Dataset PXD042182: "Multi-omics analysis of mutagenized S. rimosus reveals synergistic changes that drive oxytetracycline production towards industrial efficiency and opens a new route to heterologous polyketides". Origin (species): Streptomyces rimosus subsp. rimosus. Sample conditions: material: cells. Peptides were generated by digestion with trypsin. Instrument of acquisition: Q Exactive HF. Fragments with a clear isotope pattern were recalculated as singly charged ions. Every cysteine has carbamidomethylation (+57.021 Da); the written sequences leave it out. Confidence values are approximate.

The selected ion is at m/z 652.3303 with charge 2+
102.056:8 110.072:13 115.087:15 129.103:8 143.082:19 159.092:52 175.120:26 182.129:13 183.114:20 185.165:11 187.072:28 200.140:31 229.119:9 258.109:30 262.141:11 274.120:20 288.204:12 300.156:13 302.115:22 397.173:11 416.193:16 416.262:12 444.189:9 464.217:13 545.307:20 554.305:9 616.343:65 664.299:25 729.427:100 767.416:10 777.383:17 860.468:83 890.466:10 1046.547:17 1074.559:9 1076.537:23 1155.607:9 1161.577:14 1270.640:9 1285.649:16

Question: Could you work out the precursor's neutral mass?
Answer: 1302.646 Da, from (m/z − 1.00728) × 2.

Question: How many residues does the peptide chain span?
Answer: 11 residues in total.

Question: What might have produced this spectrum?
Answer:
1. AADWMLAEQIR (highly likely)

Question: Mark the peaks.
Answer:
102.056	imm E
115.087	a2
143.082	b2
159.092	imm W
175.120	y1
187.072	AD internal
258.109	b3
274.120	DW-28 internal
288.204	y2
302.115	DW internal
416.193	a4
416.262	y3
444.189	b4
545.307	y4
616.343	y5
729.427	y6
860.468	y7
1046.547	y8
1161.577	y9